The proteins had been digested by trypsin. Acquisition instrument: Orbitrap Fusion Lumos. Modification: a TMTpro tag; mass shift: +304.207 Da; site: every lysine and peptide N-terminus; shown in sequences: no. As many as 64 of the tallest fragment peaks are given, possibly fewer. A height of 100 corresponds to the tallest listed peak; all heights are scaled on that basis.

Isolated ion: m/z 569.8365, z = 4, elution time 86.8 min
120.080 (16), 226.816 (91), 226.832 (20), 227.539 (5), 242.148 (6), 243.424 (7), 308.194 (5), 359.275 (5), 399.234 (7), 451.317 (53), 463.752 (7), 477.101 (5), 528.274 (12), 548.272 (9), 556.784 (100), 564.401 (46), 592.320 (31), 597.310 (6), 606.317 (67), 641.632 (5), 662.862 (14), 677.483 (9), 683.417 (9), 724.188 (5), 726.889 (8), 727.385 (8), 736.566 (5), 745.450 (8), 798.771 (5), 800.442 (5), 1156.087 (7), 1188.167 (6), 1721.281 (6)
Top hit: QHLNEEGVIQFLLK
Posterior probability: 0.99
Chemical formula: C92[13C]14H172N22[15N]4O28; Precursor mass error: -0.7 ppm; Bonds covered: 11 of 13
Assigned peaks: 451.317 (y1 +K); 564.401 (y2 +L); 677.483 (y3 +L); 683.417 (b3 +QHL); 399.234 (b4^2+ +N); 463.752 (b5^2+ +E); 528.274 (b6^2+ +E); 556.784 (b7^2+ +G); 606.317 (b8^2+ +V); 662.862 (b9^2+ +I); 726.889 (b10^2+ +Q); 548.272 (b7-NH3^2+); 597.310 (b8-H2O^2+); 242.148 (IQ internal); 120.080 (immonium F); 727.385 (b10^2+ 13C)